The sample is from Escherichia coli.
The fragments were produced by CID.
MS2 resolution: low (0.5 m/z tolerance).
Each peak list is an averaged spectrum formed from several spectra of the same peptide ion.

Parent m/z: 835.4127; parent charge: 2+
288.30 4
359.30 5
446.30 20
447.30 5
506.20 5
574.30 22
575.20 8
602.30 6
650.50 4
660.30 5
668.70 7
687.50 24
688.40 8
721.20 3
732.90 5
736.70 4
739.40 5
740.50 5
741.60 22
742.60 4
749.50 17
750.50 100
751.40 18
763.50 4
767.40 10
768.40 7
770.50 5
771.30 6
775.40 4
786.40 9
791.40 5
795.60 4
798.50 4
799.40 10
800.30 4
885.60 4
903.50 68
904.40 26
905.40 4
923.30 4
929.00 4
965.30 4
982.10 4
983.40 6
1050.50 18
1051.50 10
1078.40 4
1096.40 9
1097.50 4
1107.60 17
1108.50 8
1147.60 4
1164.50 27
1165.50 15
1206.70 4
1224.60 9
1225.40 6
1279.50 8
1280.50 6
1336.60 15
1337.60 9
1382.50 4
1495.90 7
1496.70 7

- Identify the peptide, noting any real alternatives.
  VAYGDGGFSELQSAIR
Assignment confidence: 99%

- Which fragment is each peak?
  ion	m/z
y2	288.30
y3	359.30
y4	446.30
y4 M+1	447.30
b5	506.20
y5	574.30
y5 M+1	575.20
b7-H2O	602.30
y6	687.50
y6 M+1	688.40
a8	739.40
y14-H2O++	741.60
b8-H2O	749.50
y14++	750.50
b8	767.40
y7-H2O	798.50
y7-NH3	799.40
y7-NH3 M+1	800.30
y8-H2O	885.60
y8	903.50
y8 M+1	904.40
b10-H2O	965.30
b10	983.40
y9	1050.50
y9 M+1	1051.50
b11-H2O	1078.40
b11	1096.40
b11 M+1	1097.50
y10	1107.60
y10 M+1	1108.50
y11-NH3	1147.60
y11	1164.50
y11 M+1	1165.50
b12-H2O	1206.70
b12	1224.60
b12 M+1	1225.40
y12	1279.50
y12 M+1	1280.50
y13	1336.60
y13 M+1	1337.60
b14	1382.50